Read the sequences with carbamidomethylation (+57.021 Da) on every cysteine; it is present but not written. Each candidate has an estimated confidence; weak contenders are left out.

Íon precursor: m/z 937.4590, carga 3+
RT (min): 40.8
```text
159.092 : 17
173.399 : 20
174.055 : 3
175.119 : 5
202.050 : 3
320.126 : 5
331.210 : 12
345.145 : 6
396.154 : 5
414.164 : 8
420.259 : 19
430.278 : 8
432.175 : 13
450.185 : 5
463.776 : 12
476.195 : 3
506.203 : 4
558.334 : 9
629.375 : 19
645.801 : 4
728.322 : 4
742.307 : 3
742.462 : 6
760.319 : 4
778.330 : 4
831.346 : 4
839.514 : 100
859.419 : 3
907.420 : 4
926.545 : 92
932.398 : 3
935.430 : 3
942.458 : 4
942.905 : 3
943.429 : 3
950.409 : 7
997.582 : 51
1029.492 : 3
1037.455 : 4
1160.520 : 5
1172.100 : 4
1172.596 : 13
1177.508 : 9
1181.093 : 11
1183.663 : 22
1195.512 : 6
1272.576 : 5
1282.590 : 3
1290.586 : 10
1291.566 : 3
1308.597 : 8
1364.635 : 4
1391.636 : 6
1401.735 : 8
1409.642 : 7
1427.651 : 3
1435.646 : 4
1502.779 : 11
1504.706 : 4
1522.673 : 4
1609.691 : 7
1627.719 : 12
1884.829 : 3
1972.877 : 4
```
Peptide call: SSSTSPSGSATSGTITW[+31.9898]WASPIAQVGVR
Posterior probability: 90%
Mods: dioxidation on W17
Mass error: +1.2 ppm
Organism: Ferrimicrobium acidiphilum
Observed mass: 2809.355 Da
Stretches of unproven order: S1-S5, P6-S9, A10-T11, S12-T14, G26-V27
Identified fragments: 839.51 y_8+, 926.55 y_9+, 997.58 y_10+, 1183.66 y_11+, 420.26 y_8++, 629.38 y_6+, 159.09 imm W, 432.18 b_5-H2O+, 1172.60 y_23-NH3++, 463.78 y_9++, 1627.72 b_17+, 331.21 y_3+, 1181.09 y_23++, 1502.78 y_13+, 1290.59 b_15-H2O+, 1177.51 b_14-H2O+, 558.33 y_5+, 1401.74 y_12+, 1308.60 b_15+, 430.28 y_4+, 1609.69 b_17-H2O+, 1409.64 b_16+, 950.41 b_11+, 1195.51 b_14+, 742.46 y_7+, 345.15 b_4-H2O+, 1391.64 b_16-H2O+, 320.13 internal TW[+31.9898], 450.19 b_5+, 175.12 y_1+, 831.35 b_10-H2O+, 506.20 internal TW[+31.9898]W, 1172.10 y_23-H2O++, 778.33 b_9+, 760.32 b_9-H2O+, 476.20 internal W[+31.9898]WA, 1884.83 b_19+, 932.40 b_11-H2O+

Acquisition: Species sampled: Ferrimicrobium acidiphilum DSM 19497. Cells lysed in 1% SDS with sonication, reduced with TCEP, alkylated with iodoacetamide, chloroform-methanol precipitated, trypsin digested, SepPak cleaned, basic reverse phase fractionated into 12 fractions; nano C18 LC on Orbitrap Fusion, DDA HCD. The proteins were cleaved with trypsin. Measured on Orbitrap Fusion (HCD).